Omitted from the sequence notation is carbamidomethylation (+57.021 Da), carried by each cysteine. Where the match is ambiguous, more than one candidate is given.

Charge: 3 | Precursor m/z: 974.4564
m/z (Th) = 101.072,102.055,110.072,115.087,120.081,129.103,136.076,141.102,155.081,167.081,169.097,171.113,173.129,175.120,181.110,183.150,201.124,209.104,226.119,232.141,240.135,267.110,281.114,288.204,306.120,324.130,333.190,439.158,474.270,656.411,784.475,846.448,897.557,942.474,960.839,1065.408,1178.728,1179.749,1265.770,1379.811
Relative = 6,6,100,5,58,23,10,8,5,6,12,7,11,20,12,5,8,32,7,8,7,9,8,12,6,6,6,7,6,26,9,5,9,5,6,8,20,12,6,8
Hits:
- HADDS(ph)EDELAIHENSPALLQPLLTGR	high, 95%
Calculated monoisotopic mass: 2920.3604 Da
Matched intensity: 62%
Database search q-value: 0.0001
From protein: BRCT domain-containing protein (NCU02068, V5INV9)
Residues: 323-348
Neutral mass: 2920.347 Da
Labelled peaks:
* 175.12 = y1
* 232.14 = y2
* 333.19 = y3
* 656.41 = y6
* 784.48 = y7
* 897.56 = y8
* 1178.73 = y11
* 1265.77 = y12
* 1379.81 = y13
* 209.10 = b2
* 324.13 = b3
* 439.16 = b4
* 306.12 = b3-H2O
* 1065.41 = b10-H3PO4
* 181.11 = a2
* 141.10 = internal PA-CO
* 169.10 = internal PA
* 226.12 = internal QP
* 267.11 = internal HE
* 101.07 = imm Q
* 102.06 = imm E
* 110.07 = imm H

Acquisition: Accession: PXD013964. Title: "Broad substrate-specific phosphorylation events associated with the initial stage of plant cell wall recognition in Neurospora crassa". The origin of the sample is Neurospora crassa. Recorded for this sample: strain: FGSC 2489; genotype: wild type; medium: Vogel's salts, pre-grown on 2% sucrose; treatment: D-glucose; dose: 2 mM; time: 2 minute; extract: IMAC phosphopeptide enrichment. Protease: trypsin. For these measurements the instrument was Q Exactive.